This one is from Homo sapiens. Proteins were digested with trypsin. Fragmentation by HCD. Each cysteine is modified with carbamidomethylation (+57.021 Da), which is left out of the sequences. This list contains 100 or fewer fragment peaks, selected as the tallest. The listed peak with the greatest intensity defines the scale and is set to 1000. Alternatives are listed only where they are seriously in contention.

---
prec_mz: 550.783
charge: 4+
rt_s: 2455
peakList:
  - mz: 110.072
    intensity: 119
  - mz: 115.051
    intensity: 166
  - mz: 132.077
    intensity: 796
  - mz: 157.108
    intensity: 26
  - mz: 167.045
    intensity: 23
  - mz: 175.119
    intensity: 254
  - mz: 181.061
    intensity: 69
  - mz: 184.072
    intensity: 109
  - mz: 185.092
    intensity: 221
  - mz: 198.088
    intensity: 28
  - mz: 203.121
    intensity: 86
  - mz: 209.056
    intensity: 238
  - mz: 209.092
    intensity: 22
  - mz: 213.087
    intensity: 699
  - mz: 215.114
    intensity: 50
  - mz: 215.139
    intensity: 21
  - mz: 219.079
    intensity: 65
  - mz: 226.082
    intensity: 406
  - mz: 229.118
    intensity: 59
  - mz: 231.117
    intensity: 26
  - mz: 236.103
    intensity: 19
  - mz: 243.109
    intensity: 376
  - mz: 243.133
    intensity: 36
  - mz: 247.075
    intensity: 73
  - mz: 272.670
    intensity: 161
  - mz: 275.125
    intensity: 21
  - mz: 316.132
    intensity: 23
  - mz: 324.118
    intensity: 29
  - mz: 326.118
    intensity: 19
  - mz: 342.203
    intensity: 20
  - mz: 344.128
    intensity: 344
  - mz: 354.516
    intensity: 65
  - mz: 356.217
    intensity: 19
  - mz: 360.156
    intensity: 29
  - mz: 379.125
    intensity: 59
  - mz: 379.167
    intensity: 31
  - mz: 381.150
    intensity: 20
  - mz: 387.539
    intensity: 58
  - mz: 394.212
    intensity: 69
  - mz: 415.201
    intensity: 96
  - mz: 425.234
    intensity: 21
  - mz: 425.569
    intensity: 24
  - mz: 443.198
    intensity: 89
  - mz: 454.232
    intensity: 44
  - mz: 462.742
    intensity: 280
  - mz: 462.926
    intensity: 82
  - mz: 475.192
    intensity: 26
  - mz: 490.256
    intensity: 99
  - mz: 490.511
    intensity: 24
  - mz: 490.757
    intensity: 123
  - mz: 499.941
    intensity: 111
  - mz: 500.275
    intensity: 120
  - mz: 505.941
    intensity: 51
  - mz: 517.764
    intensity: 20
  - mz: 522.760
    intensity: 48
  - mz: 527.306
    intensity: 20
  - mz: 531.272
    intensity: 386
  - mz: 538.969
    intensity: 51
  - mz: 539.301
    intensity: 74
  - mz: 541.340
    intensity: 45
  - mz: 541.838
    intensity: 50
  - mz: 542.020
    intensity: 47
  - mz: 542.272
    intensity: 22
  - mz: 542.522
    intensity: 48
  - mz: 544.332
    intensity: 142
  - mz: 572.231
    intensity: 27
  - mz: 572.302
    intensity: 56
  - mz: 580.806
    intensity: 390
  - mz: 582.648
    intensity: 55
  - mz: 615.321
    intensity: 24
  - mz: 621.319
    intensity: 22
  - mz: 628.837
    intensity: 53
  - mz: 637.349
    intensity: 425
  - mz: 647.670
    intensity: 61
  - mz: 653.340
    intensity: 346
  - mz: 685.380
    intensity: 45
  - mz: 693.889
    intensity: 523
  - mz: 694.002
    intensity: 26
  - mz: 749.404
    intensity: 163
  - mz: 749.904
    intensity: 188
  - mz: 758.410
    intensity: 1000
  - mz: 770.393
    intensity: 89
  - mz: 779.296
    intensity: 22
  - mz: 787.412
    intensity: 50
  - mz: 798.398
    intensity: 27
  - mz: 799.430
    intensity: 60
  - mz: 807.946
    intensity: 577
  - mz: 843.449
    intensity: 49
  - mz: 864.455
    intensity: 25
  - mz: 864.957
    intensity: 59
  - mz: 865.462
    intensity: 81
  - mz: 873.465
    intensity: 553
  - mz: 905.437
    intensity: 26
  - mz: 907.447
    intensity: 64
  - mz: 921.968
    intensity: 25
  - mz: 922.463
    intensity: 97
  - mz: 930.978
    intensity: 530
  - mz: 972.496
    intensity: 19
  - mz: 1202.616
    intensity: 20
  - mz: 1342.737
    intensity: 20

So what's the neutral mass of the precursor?
It is 2199.103 Da, since (m/z − 1.00728) × 4 gives that value.

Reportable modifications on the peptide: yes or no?
No, none to report.

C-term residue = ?
Arginine, written R.

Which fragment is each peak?
175.12 -> y1 | 544.33 -> y4 | 272.67 -> y4++ | 787.41 -> y7 | 394.21 -> y7++ | 462.74 -> y8++ | 531.27 -> y9++ | 354.52 -> y9+++ | 580.81 -> y10++ | 387.54 -> y10+++ | 637.35 -> y11++ | 425.23 -> y11+++ | 693.89 -> y12++ | 462.93 -> y12+++ | 758.41 -> y13++ | 505.94 -> y13+++ | 807.95 -> y14++ | 538.97 -> y14+++ | 873.47 -> y15++ | 582.65 -> y15+++ | 930.98 -> y16++ | 653.34 -> y17+++ | 490.26 -> y17++++ | 243.11 -> b2 | 157.11 -> y1-H2O | 527.31 -> y4-NH3 | 770.39 -> y7-NH3 | 907.45 -> y8-NH3 | 454.23 -> y8-NH3++ | 522.76 -> y9-NH3++ | 628.84 -> y11-NH3++ | 685.38 -> y12-NH3++ | 749.40 -> y13-H2O++ | 749.90 -> y13-NH3++ | 799.43 -> y14-NH3++ | 864.46 -> y15-H2O++ | 864.96 -> y15-NH3++ | 921.97 -> y16-H2O++ | 922.46 -> y16-NH3++ | 226.08 -> b2-NH3 | 215.11 -> a2 | 185.09 -> PD-CO internal | 203.12 -> MV-CO internal | 213.09 -> PD internal | 215.14 -> EL-CO internal | 219.08 -> DM-CO internal | 229.12 -> VE internal | 231.12 -> MV internal | 243.13 -> EL internal | 247.08 -> DM internal | 275.13 -> HH internal | 342.20 -> VEL internal | 344.13 -> PDM internal | 356.22 -> ELL internal | 360.16 -> MVE internal | 381.15 -> HGAD internal | 443.20 -> PDMV internal | 110.07 -> immonium H | 425.57 -> y11+++ M+1 | 490.51 -> y17++++ M+1 | 539.30 -> y14+++ M+1 | 865.46 -> y15-NH3++ M+1

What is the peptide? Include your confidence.
NQPDMVELLVHHGADVNRR
Match confidence: 99%